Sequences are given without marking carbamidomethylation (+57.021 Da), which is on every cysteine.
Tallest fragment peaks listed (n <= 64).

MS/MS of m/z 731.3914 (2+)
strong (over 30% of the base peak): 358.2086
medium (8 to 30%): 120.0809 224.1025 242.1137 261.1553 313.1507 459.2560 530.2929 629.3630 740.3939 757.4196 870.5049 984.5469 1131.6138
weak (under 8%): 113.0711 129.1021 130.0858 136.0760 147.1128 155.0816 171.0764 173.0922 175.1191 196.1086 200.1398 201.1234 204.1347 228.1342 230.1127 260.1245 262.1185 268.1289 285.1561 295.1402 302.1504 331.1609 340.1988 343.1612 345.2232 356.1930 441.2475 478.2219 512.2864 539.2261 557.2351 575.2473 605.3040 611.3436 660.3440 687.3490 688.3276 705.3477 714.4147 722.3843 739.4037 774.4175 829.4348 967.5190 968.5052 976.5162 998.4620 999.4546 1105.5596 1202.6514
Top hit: ASTAFNLQVATPGGK (firm, 98%)
Chemical formula: C64H104N18O21; Calculated monoisotopic mass: 1460.7623 Da; Organism: Homo sapiens; Observed mass: 1460.768 Da; Residues the ladder does not order: A1-T3
Peaks accounted for:
- y1, 147.1128
- y2, 204.1347
- y3, 261.1553
- y4, 358.2086
- y5, 459.2560
- y6, 530.2929
- y7, 629.3630
- y8, 757.4196
- y9, 870.5049
- y10, 984.5469
- y11, 1131.6138
- y12, 1202.6514
- b3, 260.1245
- b4, 331.1609
- y1-H2O, 129.1021
- y1-NH3, 130.0858
- y4-H2O, 340.1988
- y5-H2O, 441.2475
- y6-H2O, 512.2864
- y8-H2O, 739.4037
- y8-NH3, 740.3939
- y10-NH3, 967.5190
- b3-H2O, 242.1137
- b4-H2O, 313.1507
- b6-NH3, 575.2473
- b7-H2O, 687.3490
- b7-NH3, 688.3276
- p-H2O(2+), 722.3843
- int PG, 155.0816
- int TA, 173.0922
- int NL-CO, 200.1398
- int NL, 228.1342
- int FN, 262.1185
- int NLQ, 356.1930
- imm. F, 120.0809

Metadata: Taxon: Homo sapiens. Precursors were fragmented using HCD.